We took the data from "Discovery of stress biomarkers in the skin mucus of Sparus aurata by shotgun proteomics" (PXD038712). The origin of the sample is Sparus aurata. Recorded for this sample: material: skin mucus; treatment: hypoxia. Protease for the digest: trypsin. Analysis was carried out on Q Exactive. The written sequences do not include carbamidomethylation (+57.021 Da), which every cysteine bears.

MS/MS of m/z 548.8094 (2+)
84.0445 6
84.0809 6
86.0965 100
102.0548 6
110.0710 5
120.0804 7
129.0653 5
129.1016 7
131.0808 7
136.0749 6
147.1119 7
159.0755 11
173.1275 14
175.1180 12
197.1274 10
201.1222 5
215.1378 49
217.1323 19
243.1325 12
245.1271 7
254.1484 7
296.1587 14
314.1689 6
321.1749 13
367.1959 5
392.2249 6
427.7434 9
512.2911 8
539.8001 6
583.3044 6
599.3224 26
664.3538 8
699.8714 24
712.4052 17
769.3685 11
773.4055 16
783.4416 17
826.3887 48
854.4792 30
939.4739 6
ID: EIAALSHTVR, probability 70% / EIAAISHTVR, probability 30%
The I/L forms fit the peaks equally well.
Precursor neutral mass: 1095.604 Da
Annotated peaks (top candidate): 175.1180 is y1+ | 512.2911 is y4+ | 599.3224 is y5+ | 712.4052 is y6+ | 783.4416 is y7+ | 392.2249 is y7++ | 854.4792 is y8+ | 427.7434 is y8++ | 243.1325 is b2+ | 314.1689 is b3+ | 296.1587 is b3-H2O+ | 367.1959 is b4-H2O+ | 102.0548 is a1+ | 215.1378 is a2+ | 539.8001 is precursor-H2O++ | 173.1275 is LS-CO internal | 201.1222 is LS internal | 84.0445 is Imm-E-H2O | 86.0965 is Imm-L/I | 110.0710 is Imm-H